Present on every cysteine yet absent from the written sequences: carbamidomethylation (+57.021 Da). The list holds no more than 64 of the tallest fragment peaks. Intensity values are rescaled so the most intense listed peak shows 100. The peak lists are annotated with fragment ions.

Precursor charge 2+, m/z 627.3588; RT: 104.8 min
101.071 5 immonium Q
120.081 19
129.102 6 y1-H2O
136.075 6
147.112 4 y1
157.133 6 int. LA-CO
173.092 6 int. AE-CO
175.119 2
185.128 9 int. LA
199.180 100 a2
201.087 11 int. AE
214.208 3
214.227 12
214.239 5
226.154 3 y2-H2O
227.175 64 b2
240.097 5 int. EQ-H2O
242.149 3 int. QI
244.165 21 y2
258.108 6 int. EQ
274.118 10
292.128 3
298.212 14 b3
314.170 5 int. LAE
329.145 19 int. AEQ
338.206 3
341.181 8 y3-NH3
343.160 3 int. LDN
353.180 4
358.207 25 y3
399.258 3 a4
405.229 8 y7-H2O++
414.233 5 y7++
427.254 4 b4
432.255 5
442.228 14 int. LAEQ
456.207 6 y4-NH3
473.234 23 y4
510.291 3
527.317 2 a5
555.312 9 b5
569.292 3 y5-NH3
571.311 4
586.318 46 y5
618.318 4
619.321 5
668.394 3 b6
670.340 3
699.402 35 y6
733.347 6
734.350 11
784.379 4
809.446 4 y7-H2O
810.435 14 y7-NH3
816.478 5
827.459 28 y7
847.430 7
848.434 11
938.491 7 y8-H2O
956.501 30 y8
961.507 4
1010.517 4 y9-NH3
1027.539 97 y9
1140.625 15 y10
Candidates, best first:
#1 ILAEQILDNPK (near certain)
PTMs: none
Formula: C56H96N14O18
Calculated mass: 1252.7027 Da
Mass error: +0.3 ppm
Intensity explained: 83%
Bonds covered: 10 of 10
Observed mass: 1252.703 Da
Order not shown by the fragments: none
Probable co-eluting peptide: GSFLIDADGTVR (2+, m/z 625.82): y1 175.119, b3 292.128, y4 432.255, y6 618.318, y7 733.347

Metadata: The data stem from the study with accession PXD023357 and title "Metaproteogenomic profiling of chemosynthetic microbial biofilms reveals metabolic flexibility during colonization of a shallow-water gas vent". The sample: organism: microbial mat metagenome (Epsilon- and Gammaproteobacteria); material: filamentous microbial biofilm; setting: shallow-water marine gas vent, about 3 m depth; extract: total protein, Laemmli buffer and urea, in-gel trypsin digest; method: label-free nanoLC-MS/MS, C18, Q Exactive HF, data-dependent acquisition. Cleaved with trypsin.